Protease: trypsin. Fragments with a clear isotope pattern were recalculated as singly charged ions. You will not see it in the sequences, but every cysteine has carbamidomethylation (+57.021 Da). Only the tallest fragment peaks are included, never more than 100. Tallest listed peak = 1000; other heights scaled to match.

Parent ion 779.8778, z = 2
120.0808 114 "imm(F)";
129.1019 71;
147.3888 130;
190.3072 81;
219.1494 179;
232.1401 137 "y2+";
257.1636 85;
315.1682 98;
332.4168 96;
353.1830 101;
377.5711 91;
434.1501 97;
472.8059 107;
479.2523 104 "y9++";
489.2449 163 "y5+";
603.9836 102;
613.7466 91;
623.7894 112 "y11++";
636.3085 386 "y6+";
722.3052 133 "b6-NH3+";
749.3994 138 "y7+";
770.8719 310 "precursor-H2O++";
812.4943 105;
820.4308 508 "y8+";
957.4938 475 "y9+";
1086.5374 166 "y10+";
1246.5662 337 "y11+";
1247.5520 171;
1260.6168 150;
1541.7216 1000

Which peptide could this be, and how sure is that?
QAICEHALFGAEGR
Reliability: very strong, 99%

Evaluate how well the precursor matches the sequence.
Expected m/z 779.8752; deviation +3.4 ppm.

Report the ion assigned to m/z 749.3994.
The m/z 749.3994 peak is y7+, meaning the last 7 residues (LFGAEGR), charge 1+.

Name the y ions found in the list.
y2, y5, y6, y7, y8, y9, y10 and y11.